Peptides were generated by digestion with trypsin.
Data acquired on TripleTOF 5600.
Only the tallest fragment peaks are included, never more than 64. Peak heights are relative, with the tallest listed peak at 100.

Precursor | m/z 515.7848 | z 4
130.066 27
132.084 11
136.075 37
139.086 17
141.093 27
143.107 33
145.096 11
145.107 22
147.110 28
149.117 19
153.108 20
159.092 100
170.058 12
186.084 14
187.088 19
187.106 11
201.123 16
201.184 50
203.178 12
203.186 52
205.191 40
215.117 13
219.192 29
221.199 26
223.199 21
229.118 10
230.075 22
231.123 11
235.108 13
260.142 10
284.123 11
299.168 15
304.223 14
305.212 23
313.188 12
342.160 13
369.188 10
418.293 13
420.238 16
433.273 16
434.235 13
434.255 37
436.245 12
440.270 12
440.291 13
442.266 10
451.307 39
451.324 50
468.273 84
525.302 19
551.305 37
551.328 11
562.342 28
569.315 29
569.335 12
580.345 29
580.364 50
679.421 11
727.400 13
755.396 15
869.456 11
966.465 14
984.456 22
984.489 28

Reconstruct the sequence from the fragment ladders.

The 4+ precursor ion, m/z 515.7848, has neutral mass 2059.110 Da.

From a start of water plus a proton (19.018), the y ions read from the C-terminal end:
y1 451.324: +432.306 = K(+304.21)
y2 580.364: +129.040 = E
y3 679.421: +99.057 = V
The whole peptide (MH+) lies 1380.70 above the last y ion, matching a gap (residues unknown)

b fragments, read from the N-terminus, starting with one proton (1.007):
b1 468.273: +467.266 = Y with the terminal +304.21
b2 569.315: +101.042 = T
b3 755.396: +186.081 = W
b4 869.456: +114.060 = N
b5 984.489: +115.033 = D

Given the precursor mass, the b ion at 984.489 and the y ion at 679.421 break bonds that are 397.21 apart: a gap (residues unknown)

Putting the steps together: (+304.21)-YTWND[397.21]VEK(+304.21). This is not a full sequence.

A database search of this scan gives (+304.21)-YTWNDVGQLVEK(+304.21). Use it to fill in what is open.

397.21 = VGQL (calculated 397.233)
Its calculated mass is 2059.120 Da, and the precursor gives 2059.110.

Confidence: high, 99%
Identified fragments: {"Imm-W": 159.092, "b(1)": 468.273, "y(1)": 451.324, "y(2)": 580.364, "b(2)-H2O": 551.305, "Imm-Y": 136.075, "b(2)": 569.315, "y(2)-H2O": 562.342, "b(5)": 984.489, "cleaved tag": 305.212, "b(3)": 755.396, "b(5)-H2O": 966.465, "a(3)": 727.400, "b(4)": 869.456, "y(3)": 679.421}